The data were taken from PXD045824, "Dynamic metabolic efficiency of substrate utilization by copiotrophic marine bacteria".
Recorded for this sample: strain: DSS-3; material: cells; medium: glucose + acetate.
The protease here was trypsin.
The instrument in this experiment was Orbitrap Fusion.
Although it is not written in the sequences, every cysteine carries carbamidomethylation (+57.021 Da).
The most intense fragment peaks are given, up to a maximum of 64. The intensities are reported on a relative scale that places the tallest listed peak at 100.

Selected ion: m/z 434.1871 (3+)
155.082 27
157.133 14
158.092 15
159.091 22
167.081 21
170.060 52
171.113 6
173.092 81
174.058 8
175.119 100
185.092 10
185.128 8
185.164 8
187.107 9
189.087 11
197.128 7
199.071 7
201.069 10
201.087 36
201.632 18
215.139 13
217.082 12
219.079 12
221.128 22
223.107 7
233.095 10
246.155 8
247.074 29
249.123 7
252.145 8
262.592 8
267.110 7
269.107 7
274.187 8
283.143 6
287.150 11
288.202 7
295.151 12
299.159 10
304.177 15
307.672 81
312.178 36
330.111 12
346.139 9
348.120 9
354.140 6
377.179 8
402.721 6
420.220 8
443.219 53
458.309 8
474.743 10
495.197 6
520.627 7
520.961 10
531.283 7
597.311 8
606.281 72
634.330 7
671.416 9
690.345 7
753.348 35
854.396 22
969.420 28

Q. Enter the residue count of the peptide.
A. 10 residues long.

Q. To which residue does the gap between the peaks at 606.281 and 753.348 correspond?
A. A gap of 147.067 fits phenylalanine (F), residue mass 147.068.

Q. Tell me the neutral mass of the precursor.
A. 1299.539 Da [(m/z − 1.00728) × 3].

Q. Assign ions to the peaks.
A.
158.092,y1-NH3
173.092,a2
175.119,y1
189.087,DT-CO internal
199.071,DT-H2O internal
201.087,b2
217.082,DT internal
219.079,MD-CO internal
221.128,TF-CO internal
247.074,MD internal
249.123,TF internal
269.107,MH internal
295.151,y2-NH3
312.178,y2
330.111,MDT-H2O internal
348.120,MDT internal
377.179,y5++
443.219,y3
606.281,y4
753.348,y5
854.396,y6
969.420,y7

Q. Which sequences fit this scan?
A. AEMDTFYMHR
Chance of being right: 0.99

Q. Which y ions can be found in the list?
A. y1, y2, y3, y4, y5, y6 and y7.